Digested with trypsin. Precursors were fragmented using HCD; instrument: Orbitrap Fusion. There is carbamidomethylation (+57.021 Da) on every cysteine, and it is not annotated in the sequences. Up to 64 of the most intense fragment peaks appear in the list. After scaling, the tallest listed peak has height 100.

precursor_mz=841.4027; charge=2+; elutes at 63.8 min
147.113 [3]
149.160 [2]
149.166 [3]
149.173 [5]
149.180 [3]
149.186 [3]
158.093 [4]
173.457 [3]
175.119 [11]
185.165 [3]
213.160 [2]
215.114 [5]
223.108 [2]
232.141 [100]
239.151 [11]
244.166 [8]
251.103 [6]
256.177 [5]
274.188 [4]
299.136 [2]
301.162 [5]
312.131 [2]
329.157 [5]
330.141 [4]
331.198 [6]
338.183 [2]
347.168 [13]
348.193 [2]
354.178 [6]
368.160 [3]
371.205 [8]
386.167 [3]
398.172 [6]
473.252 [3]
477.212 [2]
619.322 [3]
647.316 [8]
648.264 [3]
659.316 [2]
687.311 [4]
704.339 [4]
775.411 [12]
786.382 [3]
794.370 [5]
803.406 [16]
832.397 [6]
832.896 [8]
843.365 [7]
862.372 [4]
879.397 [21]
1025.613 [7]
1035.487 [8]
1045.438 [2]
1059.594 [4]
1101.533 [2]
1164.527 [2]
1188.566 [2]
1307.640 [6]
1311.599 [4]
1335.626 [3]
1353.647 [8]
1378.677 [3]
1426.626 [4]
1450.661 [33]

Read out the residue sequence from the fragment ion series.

The 2+ precursor at m/z 841.4027 corresponds to a neutral mass of 1680.791 Da.

Start at 19.018 (water plus a proton) and follow the y series from the C-terminus:
y1 175.119: +156.101 = R
y2 232.141: +57.022 = G
y3 347.168: +115.027 = D
y? 879.397: +532.229 = a stretch that the mass alone does not identify
y? 1035.487: +156.090 = a gap consistent with R, or G + V
y? 1164.527: +129.040 = E
y? 1311.599: +147.072 = F
y? 1426.626: +115.027 = D
Step from the last y ion to MH+: 255.17 = a gap consistent with R + V

b-ion series, N-terminus onward, starting at 1.007 (a proton):
b2 256.177: +255.170 = a gap consistent with R + V
b3 371.205: +115.028 = D
b5 647.316: +276.111 = a gap consistent with E + F
b6 704.339: +57.023 = G
b7 803.406: +99.067 = V
b? 1101.533: +298.127 = a stretch that the mass alone does not identify
b? 1188.566: +87.033 = S
b? 1335.626: +147.060 = F
b? 1450.661: +115.035 = D
From: last b ion; to: whole peptide (MH+ - H2O); difference: 213.13 = a gap consistent with G + R, or N + V

Combined: <gap 255.170>DFEGV<gap 298.127>SFDGR. These steps give only the mass of each gap.

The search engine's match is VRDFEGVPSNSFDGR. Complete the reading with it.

255.170 = VR (calculated 255.170)
298.127 = PSN (calculated 298.128)
The peptide's calculated mass is 1680.786 Da.

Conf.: near certain, 99%
Peak assignments:
- y1-NH3, 158.093
- y1, 175.119
- y2-NH3, 215.114
- y2, 232.141
- b2-NH3, 239.151
- b2, 256.177
- int(PSN), 299.136
- y3-H2O, 329.157
- y3-NH3, 330.141
- y3, 347.168
- b3-NH3, 354.178
- b3, 371.205
- int(PSNS), 386.167
- y4-NH3, 477.212
- a5, 619.322
- b5, 647.316
- int(PSNSFD), 648.264
- b12-H2O(2+), 659.316
- b6-NH3, 687.311
- b6, 704.339
- a7, 775.411
- b7-NH3, 786.382
- b7, 803.406
- precursor-H2O(2+), 832.397
- precursor-H2O(2+) M+1, 832.896
- y8-NH3, 862.372
- y8, 879.397
- y10, 1035.487
- b10, 1101.533
- y11, 1164.527
- b11, 1188.566
- a12, 1307.640
- y12, 1311.599
- b12, 1335.626
- y13, 1426.626
- b13, 1450.661